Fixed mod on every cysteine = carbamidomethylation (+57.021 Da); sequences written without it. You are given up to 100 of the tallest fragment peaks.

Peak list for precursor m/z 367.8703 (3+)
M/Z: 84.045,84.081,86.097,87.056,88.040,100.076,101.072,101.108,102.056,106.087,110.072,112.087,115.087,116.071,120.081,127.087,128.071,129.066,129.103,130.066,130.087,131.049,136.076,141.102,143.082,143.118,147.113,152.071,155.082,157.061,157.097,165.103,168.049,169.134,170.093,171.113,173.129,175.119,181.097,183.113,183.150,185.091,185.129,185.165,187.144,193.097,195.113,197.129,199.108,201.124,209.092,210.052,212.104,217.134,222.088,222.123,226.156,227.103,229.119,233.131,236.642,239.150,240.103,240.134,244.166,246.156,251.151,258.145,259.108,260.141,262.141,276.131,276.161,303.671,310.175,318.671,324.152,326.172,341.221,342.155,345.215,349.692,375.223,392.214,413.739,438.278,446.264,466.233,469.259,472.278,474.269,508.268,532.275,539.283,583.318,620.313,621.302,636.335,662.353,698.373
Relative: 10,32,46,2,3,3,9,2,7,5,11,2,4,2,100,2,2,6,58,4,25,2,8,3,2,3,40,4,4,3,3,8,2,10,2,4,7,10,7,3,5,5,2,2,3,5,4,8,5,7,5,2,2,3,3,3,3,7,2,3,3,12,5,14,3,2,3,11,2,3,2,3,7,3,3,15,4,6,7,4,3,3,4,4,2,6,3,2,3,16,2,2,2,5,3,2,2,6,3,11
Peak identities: {"147.113": "y1 +K", "276.161": "y2 +E", "375.223": "y3 +V", "472.278": "y4 +P", "236.642": "y4++", "698.373": "y6 +PE", "349.692": "y6++", "413.739": "y7++ +K", "276.131": "b2 +FQ", "129.103": "y1-H2O", "130.087": "y1-NH3", "258.145": "y2-H2O", "130.066": "y2-NH3++", "583.318": "y5-H2O", "469.259": "y8-NH3++", "259.108": "b2-NH3", "326.172": "internal EPV", "84.045": "imm E-H2O", "84.081": "imm K-NH3", "101.072": "imm Q", "101.108": "imm K", "102.056": "imm E", "120.081": "imm F"}
Interpretation: FQKPEPVEK
Confidence in the match: 99%
Elemental formula: C51H80N12O15; Monoisotopic mass: 1100.5866 Da; Precursor mass error: +2.2 ppm; Explained intensity: 49%; Cleavages seen: 6 of 8; Observed mass: 1100.589 Da

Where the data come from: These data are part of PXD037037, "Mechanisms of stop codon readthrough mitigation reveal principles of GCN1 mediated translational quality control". Species in the dataset: Caenorhabditis elegans and Homo sapiens. The proteins were cleaved with trypsin. The instrument was Q Exactive HF, and the fragmentation method was HCD.